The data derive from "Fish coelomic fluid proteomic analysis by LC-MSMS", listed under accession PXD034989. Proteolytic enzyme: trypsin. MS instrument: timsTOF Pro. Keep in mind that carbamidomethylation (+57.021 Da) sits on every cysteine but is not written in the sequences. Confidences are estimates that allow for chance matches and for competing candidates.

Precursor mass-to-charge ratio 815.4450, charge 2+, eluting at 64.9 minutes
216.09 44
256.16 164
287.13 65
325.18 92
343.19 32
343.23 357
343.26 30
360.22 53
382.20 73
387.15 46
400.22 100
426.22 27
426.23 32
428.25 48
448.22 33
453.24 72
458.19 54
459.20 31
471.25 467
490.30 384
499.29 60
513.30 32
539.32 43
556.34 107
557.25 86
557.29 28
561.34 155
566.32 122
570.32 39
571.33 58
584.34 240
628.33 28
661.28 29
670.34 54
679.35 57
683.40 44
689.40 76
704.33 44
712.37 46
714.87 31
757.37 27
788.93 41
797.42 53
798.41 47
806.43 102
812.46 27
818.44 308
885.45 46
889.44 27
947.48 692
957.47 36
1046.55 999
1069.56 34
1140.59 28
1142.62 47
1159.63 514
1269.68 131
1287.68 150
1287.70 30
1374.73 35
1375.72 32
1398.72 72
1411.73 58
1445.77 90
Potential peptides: {"AIASQIVEEQAFPVK": 0.99}
Monoisotopic mass: 1628.8774 Da; Source protein: Uncharacterized protein LOC113109494 isoform X1 (LOC113109494, A0A6P6Q5X6); Protein positions: 290-304
Peaks accounted for: 343.23: y_3 +PVK, 490.30: y_4 +F, 561.34: y_5 +A, 689.40: y_6 +Q, 818.44: y_7 +E, 947.48: y_8 +E, 1046.55: y_9 +V, 1159.63: y_10 +I, 1287.70: y_11 +Q, 1374.73: y_12 +S, 1445.77: y_13 +A, 256.16: b_3 +AIA, 343.19: b_4 +S, 471.25: b_5 +Q, 584.34: b_6 +I, 683.40: b_7 +V, 812.46: b_8 +E, 1069.56: b_10 +EQ, 1140.59: b_11 +A, 1142.62: y_10-NH3, 1269.68: y_11-H2O, 679.35: y_12-NH3^2, 714.87: y_13-NH3^2, 325.18: b_4-H2O, 453.24: b_5-H2O, 566.32: b_6-H2O, 556.34: a_6, 806.43: precursor-H2O^2, 287.13: int(ASQ), 387.15: int(EEQ), 400.22: int(IASQ), 428.25: int(SQIV), 458.19: int(EEQA)